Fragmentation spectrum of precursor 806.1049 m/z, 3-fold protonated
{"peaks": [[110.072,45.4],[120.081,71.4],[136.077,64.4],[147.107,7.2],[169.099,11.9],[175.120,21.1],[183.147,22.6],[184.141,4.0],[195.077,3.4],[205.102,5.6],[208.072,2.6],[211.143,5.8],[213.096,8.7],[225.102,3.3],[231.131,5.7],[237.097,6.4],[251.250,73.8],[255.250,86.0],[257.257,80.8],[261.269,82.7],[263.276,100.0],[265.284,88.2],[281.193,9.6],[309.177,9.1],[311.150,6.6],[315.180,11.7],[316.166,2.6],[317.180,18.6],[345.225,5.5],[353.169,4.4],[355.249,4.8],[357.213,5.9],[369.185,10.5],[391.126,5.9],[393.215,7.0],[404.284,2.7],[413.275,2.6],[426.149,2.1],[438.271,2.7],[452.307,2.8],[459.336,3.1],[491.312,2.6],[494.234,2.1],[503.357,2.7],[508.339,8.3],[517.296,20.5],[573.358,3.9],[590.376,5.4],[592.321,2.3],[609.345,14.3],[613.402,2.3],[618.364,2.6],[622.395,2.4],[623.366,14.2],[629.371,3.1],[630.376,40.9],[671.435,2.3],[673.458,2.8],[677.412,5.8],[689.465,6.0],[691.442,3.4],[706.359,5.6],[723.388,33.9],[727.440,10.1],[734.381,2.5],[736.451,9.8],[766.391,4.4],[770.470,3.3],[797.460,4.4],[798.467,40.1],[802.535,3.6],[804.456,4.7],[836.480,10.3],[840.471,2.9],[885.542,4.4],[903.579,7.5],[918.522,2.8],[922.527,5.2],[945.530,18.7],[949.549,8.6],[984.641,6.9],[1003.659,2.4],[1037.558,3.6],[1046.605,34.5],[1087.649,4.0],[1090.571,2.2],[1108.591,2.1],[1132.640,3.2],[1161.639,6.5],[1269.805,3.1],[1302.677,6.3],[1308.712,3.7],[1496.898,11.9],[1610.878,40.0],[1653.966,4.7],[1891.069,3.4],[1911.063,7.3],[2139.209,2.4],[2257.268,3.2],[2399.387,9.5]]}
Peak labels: 175.120 (y1 +R), 609.345 (y5), 723.388 (y6 +N), 836.480 (y7 +I), 949.549 (y8 +L), 1046.605 (y9 +P), 1161.639 (y10 +D), 1308.712 (y11 +F), 517.296 (b2 +[TMTpro]-PD), 630.376 (b3 +L), 727.440 (b4 +P), 798.467 (b5 +A), 945.530 (b6 +F), 1108.591 (b7 +Y), 592.321 (y5-NH3), 706.359 (y6-NH3), 1090.571 (b7-H2O), 770.470 (a5), 316.166 (internal PAF), 438.271 (internal PLIN), 110.072 (imm H), 120.081 (imm F), 136.077 (imm Y)
Call: [TMTpro]-PDLPAFYFDPLINPISHR
Probability: 99%
Matched intensity: 33%
Bond coverage: 13 of 17
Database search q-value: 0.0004
Measured neutral mass: 2415.293 Da
Peptide ends: one end was not made by the enzyme

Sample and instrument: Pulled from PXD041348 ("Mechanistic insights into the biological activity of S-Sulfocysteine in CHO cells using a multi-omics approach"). Sample origin: Cricetulus griseus. Protease: trypsin. The spectra were recorded on timsTOF Pro.